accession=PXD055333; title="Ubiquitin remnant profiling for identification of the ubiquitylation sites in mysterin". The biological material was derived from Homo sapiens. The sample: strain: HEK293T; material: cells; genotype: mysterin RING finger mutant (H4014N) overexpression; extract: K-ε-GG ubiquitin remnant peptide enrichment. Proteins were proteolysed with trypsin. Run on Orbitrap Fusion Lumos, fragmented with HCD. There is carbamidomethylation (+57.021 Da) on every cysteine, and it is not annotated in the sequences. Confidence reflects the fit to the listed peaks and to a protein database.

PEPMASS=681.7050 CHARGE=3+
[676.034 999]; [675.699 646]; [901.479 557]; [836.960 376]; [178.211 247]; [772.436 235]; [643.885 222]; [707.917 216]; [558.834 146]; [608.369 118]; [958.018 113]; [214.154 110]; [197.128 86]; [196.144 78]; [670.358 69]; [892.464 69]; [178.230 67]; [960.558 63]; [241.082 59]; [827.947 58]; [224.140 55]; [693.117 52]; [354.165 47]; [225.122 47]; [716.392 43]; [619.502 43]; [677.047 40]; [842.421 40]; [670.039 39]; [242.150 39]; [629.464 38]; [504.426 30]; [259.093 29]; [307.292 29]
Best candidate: QLEEEQAVRPK[GG]YLLGR [firm]
Molecular formula: C89H147N27O28 | Monoisotopic mass: 2042.0909 Da | Bond coverage: 9 of 15 | Source protein: G2/mitotic-specific cyclin-B1 (CCNB1, P14635) | Species: Homo sapiens | Measured neutral mass: 2042.093 Da | Order taken from the database: P10-R16
Annotation: {"a2": 214.154, "b2-18": 224.140, "b2-17": 225.122, "internal-EE-18": 241.082, "b2": 242.150, "internal-EE": 259.093, "b3-17": 354.165, "y8^2+": 558.834, "y9^2+": 608.369, "y10^2+": 643.885, "precursor-18^3+": 675.699, "precursor-18^3+ isotope": 676.034, "y11^2+": 707.917, "y12^2+": 772.436, "y13-18^2+": 827.947, "y13^2+": 836.960, "y14^2+": 901.479, "y15^2+": 958.018, "y7": 960.558}